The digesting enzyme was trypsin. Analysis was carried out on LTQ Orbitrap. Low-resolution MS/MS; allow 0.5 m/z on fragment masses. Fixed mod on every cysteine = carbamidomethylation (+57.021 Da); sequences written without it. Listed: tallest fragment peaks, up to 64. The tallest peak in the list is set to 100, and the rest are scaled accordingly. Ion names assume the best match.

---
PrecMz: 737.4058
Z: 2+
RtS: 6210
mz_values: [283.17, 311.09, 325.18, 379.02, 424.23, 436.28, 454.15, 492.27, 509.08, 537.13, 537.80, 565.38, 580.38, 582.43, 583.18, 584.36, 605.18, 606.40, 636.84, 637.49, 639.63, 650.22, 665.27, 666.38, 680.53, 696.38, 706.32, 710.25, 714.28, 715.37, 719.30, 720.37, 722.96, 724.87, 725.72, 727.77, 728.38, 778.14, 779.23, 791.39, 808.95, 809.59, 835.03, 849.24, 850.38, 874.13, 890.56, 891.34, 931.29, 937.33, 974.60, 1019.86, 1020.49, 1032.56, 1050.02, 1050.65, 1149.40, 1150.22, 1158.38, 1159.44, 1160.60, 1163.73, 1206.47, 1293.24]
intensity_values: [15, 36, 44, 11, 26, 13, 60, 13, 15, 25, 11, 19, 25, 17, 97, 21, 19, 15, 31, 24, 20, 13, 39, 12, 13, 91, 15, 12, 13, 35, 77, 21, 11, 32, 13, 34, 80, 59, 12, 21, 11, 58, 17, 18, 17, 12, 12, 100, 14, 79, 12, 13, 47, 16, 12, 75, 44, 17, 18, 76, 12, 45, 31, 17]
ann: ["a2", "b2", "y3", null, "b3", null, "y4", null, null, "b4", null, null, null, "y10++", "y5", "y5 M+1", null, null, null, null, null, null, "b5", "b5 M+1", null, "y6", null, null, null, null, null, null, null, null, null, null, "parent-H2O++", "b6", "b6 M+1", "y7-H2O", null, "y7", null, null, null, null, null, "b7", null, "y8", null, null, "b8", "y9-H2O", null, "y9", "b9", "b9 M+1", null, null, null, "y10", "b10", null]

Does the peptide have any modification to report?
Yes, list a heavy SILAC label on R12.

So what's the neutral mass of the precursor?
1472.797 Da, the result of (m/z minus 1.00728) times 2.

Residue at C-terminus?
Arginine [R].

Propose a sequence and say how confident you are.
FYIIQLLEEGSR(+6) (secure, 99%)

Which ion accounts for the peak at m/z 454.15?
The signal at m/z 454.15 is annotated y4: the last 4 residues (EGSR), charge 1+.

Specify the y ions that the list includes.
y3, y4, y5, y6, y7, y8, y9 and y10.

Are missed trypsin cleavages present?
Count: 0.